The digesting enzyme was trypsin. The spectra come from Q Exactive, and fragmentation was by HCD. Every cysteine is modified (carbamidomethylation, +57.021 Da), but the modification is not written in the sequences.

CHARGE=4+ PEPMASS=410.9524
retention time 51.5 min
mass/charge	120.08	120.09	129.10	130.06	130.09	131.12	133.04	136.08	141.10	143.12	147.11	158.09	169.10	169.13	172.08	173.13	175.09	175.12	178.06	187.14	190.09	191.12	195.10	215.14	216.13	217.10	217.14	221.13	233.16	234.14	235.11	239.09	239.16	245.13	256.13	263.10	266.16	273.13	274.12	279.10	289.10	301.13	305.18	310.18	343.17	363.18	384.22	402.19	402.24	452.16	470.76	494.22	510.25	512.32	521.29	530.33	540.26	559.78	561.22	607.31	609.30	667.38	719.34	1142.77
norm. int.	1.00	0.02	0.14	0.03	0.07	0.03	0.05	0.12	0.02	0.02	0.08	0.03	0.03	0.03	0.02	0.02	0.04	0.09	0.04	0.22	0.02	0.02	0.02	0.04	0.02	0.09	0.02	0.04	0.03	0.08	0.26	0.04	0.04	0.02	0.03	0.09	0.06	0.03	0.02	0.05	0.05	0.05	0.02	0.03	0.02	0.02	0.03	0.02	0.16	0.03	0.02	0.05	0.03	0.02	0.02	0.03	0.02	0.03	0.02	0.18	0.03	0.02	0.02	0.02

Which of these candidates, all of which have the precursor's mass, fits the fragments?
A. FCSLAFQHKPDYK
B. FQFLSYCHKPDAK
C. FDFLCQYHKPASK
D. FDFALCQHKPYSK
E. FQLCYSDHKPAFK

C - FDFLCQYHKPASK.

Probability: 99%
Ion assignments:
  120.08 F immonium
  235.11 a2
  607.31 y10-H2O++
  402.24 y4
  129.10 y1-H2O
  136.08 Y immonium
  263.10 b2
  234.14 y2
  147.11 y1
  130.09 y1-NH3
  266.16 int. HK
  289.10 int. CQ
  301.13 int. YH
  133.04 C(cam) immonium
  559.78 y9++
  384.22 y4-H2O
  256.13 int. PAS
  169.10 int. PA
  452.16 int. CQY
  530.33 y5
  273.13 int. YH-CO
  141.10 int. PA-CO
  305.18 y3
  216.13 y2-H2O
  470.76 y8-H2O++
  512.32 y5-H2O